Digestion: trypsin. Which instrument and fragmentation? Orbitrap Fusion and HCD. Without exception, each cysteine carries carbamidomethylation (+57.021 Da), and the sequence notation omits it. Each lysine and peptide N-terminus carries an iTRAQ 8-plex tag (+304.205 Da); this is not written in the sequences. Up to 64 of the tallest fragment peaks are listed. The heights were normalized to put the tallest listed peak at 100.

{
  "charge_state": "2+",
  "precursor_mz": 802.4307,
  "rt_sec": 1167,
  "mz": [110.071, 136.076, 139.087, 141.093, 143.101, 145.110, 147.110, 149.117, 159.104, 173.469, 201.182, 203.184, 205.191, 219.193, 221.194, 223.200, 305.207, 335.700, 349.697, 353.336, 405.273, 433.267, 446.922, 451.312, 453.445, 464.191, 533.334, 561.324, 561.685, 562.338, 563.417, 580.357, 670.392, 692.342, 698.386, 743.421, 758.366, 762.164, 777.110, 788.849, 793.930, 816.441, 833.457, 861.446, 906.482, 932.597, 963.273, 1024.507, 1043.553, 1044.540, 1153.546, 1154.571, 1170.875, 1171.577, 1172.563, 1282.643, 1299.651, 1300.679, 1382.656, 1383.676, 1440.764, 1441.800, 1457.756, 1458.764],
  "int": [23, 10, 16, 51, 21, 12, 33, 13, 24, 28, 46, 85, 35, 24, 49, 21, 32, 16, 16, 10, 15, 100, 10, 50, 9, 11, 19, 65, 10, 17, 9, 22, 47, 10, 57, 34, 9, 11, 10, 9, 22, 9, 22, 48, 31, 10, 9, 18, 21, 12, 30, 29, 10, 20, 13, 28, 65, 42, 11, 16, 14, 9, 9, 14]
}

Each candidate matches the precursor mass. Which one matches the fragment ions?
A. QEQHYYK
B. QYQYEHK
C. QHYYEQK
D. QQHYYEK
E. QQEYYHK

The answer is QQHYYEK, option D. Number of matched b and y ions: 3 for A, 3 for B, 3 for C, 11 for D and 5 for E.

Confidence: 99%
Fragment assignments:
433.267 b1
561.324 b2
698.386 b3
451.312 y1
861.446 b4
670.392 a3
743.421 y3
906.482 y4
1153.546 b6
1154.571 y6-NH3
110.071 imm. H
580.357 y2
793.930 precursor-NH3²⁺
833.457 a4
1043.553 y5
1171.577 y6
533.334 a2
1024.507 b5
562.338 y2-H2O
405.273 a1
464.191 HYY internal
136.076 imm. Y